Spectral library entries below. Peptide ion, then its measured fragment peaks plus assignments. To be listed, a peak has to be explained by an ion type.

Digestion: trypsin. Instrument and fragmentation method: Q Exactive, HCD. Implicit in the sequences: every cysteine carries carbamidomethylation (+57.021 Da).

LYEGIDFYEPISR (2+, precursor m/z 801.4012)
120.081	15	F immonium
136.076	47	Y immonium
143.118	8	internal GI-CO
171.113	8	internal GI
175.120	6	y1
187.072	8	internal EG
201.124	10	internal IS
211.145	5	internal PI
227.103	4	internal EP
229.119	7	internal ID
249.161	76	a2
262.152	7	y2
277.156	47	b2
282.146	4	internal EGI-H2O
293.114	13	internal YE
300.157	10	internal EGI
350.137	7	internal YEG
406.199	8	b3
415.184	7	internal EGID
435.225	8	a4
455.263	4	y4-NH3
463.220	18	b4
472.290	49	y4
601.332	21	y5
764.397	46	y6
911.465	43	y7
1026.493	100	y8
1139.580	15	y9
1196.599	51	y10
1307.636	10	y11-H2O
1325.642	42	y11
Conf.: almost certain

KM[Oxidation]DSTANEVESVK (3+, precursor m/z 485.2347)
102.056	32	E immonium
129.103	100	y1-H2O
130.087	28	y1-NH3
147.113	34	y1
316.641	9	b6-H2O(2+)
333.215	23	y3
444.247	12	y4-H2O
462.257	59	y4
561.325	27	y5
579.248	18	b5
650.283	19	b6
672.357	8	y6-H2O
690.368	11	y6
804.411	18	y7
Conf.: almost certain

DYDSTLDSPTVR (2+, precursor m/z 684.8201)
136.076	16	Y immonium
173.129	4	internal TV-CO
175.120	15	y1
197.129	5	internal TL-H2O
201.124	7	internal TV
203.067	6	internal DS
215.140	9	internal TL
229.119	5	internal LD
251.104	100	a2
279.099	39	b2
394.126	32	b3
463.149	6	b4-H2O
472.290	17	y4
481.159	5	b4
559.322	55	y5
564.196	7	b5-H2O
674.349	64	y6
787.434	43	y7
888.482	30	y8
975.514	35	y9
1072.529	6	y10-H2O
1090.542	41	y10
Conf.: almost certain

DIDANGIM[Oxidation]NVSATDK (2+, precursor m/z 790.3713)
129.103	42	y1-H2O
130.087	20	y1-NH3
147.113	37	y1
201.124	100	a2
229.119	33	b2
262.141	14	y2
344.146	52	b3
363.188	11	y3
415.185	11	b4
521.260	52	y5
734.372	25	y7
781.363	19	prec-H2O(2+)
817.409	17	y8-CH4SO
881.408	35	y8
1051.517	27	y10
1165.556	31	y11
1334.593	13	y13-NH3
Conf.: almost certain